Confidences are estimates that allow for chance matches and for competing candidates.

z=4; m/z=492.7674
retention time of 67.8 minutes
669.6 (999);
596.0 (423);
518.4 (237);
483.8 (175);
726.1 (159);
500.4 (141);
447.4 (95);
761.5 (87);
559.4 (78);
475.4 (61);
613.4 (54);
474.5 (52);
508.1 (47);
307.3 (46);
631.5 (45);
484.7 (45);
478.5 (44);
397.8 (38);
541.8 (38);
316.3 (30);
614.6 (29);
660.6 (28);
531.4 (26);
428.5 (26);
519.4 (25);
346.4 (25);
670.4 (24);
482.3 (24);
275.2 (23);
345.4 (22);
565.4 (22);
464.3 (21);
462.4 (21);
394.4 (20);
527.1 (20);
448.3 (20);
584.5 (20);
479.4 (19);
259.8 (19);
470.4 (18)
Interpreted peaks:
- 275.2: y3 +GAK
- 346.4: y4 +A
- 447.4: y5 +T
- 518.4: y6 +A
- 631.5: y7 +L
- 428.5: b4
- 531.4: b9^2+
- 596.0: b10^2+ +E
- 669.6: b11^2+ +F
- 726.1: b12^2+ +L
- 500.4: y6-H2O
- 613.4: y7-H2O
- 761.5: b13^2+ or y8-NH3
- 448.3: y5 13C
- 519.4: y6 13C
Suggested sequence: AKDLNKEVYEFLATAGAK
Estimated confidence: 99%
Monoisotopic mass: 1967.0364 Da
Share of listed intensity explained: 71%
Bonds covered: 8 of 17
Measured neutral mass: 1967.040 Da
Order not fixed by the main ion series: A1-L4, N5-Y9, G16-K18

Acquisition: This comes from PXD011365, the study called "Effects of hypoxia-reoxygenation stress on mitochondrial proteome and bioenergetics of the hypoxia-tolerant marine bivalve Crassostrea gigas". organism=Magallana gigas. For digestion, trypsin was used. Note that fragmentation was by CID. MS2 resolution: low (0.5 m/z tolerance).